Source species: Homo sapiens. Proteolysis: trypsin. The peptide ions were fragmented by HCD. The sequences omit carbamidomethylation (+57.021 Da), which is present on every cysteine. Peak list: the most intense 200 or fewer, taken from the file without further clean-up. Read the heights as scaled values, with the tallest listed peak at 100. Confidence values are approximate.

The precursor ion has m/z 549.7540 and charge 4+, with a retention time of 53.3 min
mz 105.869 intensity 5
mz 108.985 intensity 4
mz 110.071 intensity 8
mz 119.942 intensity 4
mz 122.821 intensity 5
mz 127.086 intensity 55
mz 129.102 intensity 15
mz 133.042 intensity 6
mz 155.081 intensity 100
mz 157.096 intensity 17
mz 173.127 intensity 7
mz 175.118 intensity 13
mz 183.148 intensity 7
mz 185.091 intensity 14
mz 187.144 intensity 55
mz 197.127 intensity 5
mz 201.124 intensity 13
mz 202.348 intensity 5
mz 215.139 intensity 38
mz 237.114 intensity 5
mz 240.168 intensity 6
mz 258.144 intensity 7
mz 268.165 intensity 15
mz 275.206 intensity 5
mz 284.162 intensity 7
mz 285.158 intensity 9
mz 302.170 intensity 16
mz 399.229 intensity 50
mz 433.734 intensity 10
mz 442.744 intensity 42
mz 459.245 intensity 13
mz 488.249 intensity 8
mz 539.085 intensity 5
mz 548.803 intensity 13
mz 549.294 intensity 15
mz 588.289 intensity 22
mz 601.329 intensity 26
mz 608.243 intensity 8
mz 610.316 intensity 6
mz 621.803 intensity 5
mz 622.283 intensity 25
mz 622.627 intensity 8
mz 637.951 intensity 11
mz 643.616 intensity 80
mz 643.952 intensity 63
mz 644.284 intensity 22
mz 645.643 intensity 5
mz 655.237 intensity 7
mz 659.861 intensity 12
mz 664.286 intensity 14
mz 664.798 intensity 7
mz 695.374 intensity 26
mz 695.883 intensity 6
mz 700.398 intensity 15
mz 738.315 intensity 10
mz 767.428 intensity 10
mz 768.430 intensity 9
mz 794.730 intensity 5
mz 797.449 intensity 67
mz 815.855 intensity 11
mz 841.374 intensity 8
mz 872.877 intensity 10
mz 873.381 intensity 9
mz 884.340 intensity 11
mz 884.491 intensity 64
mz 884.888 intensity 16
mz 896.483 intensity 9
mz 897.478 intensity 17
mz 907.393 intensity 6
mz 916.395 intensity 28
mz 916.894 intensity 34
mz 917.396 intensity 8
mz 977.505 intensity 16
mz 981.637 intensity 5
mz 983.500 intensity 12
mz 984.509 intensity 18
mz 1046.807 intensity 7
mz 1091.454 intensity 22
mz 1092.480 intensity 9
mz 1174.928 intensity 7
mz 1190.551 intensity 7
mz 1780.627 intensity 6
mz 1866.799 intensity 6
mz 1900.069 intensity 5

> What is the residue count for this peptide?
Residue count: 19.

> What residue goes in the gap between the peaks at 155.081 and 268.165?
Observed 113.084, residue mass 113.084, matched to leucine or isoleucine (L/I).

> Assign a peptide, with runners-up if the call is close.
GPLPSNGVM(ox)HVDECVEFHR (confident)

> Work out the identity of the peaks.
175.118 (y1); 459.245 (y3); 588.289 (y4); 1091.454 (y8); 815.855 (y13++); 872.877 (y14++); 916.395 (y15++); 643.616 (y16+++); 155.081 (b2); 268.165 (b3); 907.393 (y15-H2O++); 1866.799 (b17-H2O); 127.086 (a2); 240.168 (a3); 110.071 (Imm-H); 133.042 (Imm-C(cam)); 643.952 (y16+++ isotope); 644.284 (y16+++ 2nd isotope); 873.381 (y14++ isotope); 916.894 (y15++ isotope); 917.396 (y15++ 2nd isotope)

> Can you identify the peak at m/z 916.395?
It is y15++ at m/z 916.395: the last 15 residues (SNGVMHVDECVEFHR), charge 2+.

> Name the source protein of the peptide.
Cytoplasmic FMR1-interacting protein 1 (CYFIP1, Q7L576), residues 1111 to 1129.